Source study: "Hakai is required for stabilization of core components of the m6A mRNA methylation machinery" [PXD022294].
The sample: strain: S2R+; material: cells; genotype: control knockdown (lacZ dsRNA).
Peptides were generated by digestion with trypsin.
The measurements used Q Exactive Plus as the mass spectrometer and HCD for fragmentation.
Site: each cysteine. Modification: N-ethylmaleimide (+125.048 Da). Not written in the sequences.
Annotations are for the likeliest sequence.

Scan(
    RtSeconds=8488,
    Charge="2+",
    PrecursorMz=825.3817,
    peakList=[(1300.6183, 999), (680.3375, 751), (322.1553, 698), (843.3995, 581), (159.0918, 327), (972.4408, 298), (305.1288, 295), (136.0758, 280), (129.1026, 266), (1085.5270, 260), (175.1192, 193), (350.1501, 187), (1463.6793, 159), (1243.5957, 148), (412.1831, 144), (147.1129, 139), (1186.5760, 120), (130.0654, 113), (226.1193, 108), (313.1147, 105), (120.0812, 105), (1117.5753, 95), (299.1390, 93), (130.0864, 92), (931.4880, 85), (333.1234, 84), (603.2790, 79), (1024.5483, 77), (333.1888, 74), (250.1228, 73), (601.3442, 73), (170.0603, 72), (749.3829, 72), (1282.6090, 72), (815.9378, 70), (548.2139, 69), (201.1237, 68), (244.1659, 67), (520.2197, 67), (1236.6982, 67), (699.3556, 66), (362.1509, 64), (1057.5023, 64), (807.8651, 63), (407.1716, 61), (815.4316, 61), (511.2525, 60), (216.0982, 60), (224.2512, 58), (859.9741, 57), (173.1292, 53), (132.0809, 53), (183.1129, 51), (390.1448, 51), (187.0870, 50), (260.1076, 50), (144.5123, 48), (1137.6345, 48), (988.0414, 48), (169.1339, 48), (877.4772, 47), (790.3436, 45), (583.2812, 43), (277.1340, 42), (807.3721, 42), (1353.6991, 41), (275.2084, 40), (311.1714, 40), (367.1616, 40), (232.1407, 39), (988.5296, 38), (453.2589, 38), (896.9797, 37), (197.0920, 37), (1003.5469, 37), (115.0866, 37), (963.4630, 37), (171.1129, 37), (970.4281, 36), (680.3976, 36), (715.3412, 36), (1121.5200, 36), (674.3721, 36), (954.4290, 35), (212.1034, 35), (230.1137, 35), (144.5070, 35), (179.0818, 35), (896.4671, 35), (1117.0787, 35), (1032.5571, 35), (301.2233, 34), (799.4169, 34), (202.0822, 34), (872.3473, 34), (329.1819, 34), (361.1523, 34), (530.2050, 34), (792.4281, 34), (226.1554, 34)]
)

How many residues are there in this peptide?
14 residues long.

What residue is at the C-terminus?
Arginine, i.e. R.

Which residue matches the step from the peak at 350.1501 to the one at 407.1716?
A gap of 57.0215 fits glycine (G), residue mass 57.0215.

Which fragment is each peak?
175.1192 [y1] | 232.1407 [y2] | 333.1888 [y3] | 583.2812 [y5] | 680.3375 [y6] | 843.3995 [y7] | 972.4408 [y8] | 1085.5270 [y9] | 1186.5760 [y10] | 1243.5957 [y11] | 1300.6183 [y12] | 1463.6793 [y13] | 350.1501 [b2] | 407.1716 [b3] | 807.3721 [b7] | 970.4281 [b8] | 954.4290 [y8-H2O] | 1282.6090 [y12-H2O] | 322.1553 [a2] | 216.0982 [internal-GGT] | 329.1819 [internal-GGTL] | 136.0758 [imm. Y] | 159.0918 [imm. W]

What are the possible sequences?
WYGGTLEYPSYTGR [99%]

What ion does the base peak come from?
The m/z 1300.6183 peak is y12, meaning the last 12 residues (GGTLEYPSYTGR), charge 1+.

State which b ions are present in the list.
b2, b3, b7 and b8.

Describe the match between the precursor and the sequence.
The deviation from the calculated m/z of 825.3834 is -2.0 ppm.